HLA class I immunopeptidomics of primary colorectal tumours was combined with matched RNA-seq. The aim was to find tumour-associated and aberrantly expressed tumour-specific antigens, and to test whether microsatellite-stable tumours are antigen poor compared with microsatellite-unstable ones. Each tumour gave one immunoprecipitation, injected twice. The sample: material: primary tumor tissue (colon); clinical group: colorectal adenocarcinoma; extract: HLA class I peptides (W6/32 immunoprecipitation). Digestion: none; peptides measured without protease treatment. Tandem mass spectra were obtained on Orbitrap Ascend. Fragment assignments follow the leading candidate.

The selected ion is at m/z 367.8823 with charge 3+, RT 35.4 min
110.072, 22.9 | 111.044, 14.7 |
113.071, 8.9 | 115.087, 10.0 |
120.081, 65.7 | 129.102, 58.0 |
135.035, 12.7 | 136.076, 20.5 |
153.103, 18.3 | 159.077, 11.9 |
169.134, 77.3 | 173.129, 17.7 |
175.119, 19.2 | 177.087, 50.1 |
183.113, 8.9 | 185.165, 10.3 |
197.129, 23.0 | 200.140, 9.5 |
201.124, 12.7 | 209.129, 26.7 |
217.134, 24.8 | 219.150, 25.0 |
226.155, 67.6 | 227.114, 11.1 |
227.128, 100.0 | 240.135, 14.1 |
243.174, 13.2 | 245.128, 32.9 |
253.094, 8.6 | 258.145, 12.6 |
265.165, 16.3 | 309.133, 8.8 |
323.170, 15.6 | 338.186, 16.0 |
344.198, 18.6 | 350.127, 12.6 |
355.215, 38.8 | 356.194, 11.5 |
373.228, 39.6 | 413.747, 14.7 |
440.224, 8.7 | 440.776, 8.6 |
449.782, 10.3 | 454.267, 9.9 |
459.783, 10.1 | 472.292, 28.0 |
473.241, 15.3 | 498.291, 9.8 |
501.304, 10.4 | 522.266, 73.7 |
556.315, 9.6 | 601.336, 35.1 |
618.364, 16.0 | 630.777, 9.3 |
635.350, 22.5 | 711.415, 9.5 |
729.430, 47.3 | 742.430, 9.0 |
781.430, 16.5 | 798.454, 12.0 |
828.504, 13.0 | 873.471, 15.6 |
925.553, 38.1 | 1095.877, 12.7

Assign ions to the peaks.
- 226.155: b2
- 120.081: imm(F)
- 177.087: y2
- 729.430: b6
- 373.228: b3
- 355.215: b3-H2O
- 925.553: b8
- 601.336: b5
- 472.292: b4
- 209.129: b2-NH3
- 344.198: internal PFV
- 473.241: internal PFVE
- 413.747: b7 2+
- 258.145: y3-H2O
- 159.077: y2-H2O
- 356.194: b3-NH3
- 501.304: y5
- 454.267: internal VEKP
- 711.415: b6-H2O

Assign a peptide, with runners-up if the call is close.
{"KPFVEKPVSA": "confident"}

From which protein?
Inositol hexakisphosphate and diphosphoinositol-pentakisphosphate kinase 1 (PPIP5K1, Q6PFW1), residues 193 to 202 (not unique: other genes encoding it, 1).

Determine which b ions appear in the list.
b2, b3, b4, b5, b6, b7 and b8.